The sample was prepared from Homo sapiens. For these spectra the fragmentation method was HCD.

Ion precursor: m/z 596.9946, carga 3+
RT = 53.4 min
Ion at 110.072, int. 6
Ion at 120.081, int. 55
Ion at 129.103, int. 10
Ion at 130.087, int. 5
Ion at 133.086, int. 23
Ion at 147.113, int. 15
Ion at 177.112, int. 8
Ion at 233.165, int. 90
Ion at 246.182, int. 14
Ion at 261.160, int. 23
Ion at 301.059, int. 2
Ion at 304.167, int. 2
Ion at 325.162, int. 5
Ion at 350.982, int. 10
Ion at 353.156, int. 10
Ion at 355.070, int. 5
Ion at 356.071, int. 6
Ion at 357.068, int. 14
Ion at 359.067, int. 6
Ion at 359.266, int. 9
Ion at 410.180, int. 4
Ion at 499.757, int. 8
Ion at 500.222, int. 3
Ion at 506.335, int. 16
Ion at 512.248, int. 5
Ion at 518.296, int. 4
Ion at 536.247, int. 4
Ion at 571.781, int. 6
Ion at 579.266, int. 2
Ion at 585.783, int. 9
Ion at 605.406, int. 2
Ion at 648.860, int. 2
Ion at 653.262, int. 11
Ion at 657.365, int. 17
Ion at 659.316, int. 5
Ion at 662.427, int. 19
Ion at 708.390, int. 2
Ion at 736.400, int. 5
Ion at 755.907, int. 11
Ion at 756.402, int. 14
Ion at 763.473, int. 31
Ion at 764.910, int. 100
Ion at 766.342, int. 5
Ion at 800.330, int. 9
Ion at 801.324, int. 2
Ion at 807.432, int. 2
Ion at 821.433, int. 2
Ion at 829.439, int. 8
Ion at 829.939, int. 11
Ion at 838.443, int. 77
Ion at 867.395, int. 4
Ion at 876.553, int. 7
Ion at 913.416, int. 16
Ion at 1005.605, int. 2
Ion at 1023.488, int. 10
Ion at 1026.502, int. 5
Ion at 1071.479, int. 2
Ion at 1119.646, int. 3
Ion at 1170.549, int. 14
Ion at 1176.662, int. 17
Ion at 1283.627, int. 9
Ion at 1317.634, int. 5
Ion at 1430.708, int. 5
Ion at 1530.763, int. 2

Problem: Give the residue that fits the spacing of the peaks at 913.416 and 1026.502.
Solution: Observed difference: 113.086. Matching residue: leucine or isoleucine (L/I). Residue mass: 113.084.

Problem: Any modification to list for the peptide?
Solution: No.

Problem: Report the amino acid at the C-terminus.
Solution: Residue: lysine (K).

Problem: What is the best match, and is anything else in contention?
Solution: IFGGTHGNELTGVFLVK (prob. 0.99)

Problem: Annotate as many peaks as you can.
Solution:
| m/z | ion |
|---|---|
| 110.072 | immonium H |
| 120.081 | immonium F |
| 129.103 | y1-H2O+ |
| 130.087 | y1-NH3+ |
| 147.113 | y1+ |
| 233.165 | a2+ |
| 246.182 | y2+ |
| 261.160 | b2+ |
| 304.167 | int. GVF |
| 353.156 | int. GGTH |
| 359.266 | y3+ |
| 410.180 | int. THGN |
| 506.335 | y4+ |
| 605.406 | y5+ |
| 657.365 | y12++ |
| 662.427 | y6+ |
| 736.400 | y14++ |
| 755.907 | y15-H2O++ |
| 756.402 | y15-NH3++ |
| 763.473 | y7+ |
| 764.910 | y15++ |
| 829.439 | y16-H2O++ |
| 829.939 | y16-NH3++ |
| 838.443 | y16++ |
| 876.553 | y8+ |
| 913.416 | b9+ |
| 1005.605 | y9+ |
| 1026.502 | b10+ |
| 1119.646 | y10+ |
| 1176.662 | y11+ |
| 1430.708 | b14+ |

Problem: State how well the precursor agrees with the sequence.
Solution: m/z calculated: 596.9929. Resulting error: +2.8 ppm.